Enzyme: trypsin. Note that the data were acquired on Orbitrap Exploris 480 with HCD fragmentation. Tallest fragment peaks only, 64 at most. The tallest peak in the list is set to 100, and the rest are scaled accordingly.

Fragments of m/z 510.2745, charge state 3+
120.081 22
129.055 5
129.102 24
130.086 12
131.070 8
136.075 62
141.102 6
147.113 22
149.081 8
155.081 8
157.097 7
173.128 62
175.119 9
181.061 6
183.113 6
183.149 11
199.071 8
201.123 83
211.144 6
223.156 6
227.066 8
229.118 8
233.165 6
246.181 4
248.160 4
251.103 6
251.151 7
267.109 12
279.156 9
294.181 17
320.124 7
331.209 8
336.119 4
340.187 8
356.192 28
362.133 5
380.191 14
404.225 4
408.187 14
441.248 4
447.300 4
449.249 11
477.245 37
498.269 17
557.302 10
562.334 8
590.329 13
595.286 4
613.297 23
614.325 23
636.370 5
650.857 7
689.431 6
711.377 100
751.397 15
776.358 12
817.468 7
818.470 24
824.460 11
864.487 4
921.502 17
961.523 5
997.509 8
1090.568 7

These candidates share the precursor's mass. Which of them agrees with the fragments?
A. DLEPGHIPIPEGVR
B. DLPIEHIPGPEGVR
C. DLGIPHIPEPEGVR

Final answer: B, DLPIEHIPGPEGVR. In terms of matched b and y ions, the counts are 6 for A, 12 for B and 6 for C.

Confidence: 99%
Peak labels:
y7	711.377
a2	201.123
PIEH internal	477.245
y7^2	356.192
y6	614.325
IEH internal	380.191
PIEHI internal	590.329
b8-H2O^2	449.249
y8	824.460
y5	557.302
y1	175.119
y5^2	279.156
b2	229.118
y3	331.209
PIE internal	340.187
y12^2	650.857
y10	1090.568
y9	961.523
y8-NH3^2	404.225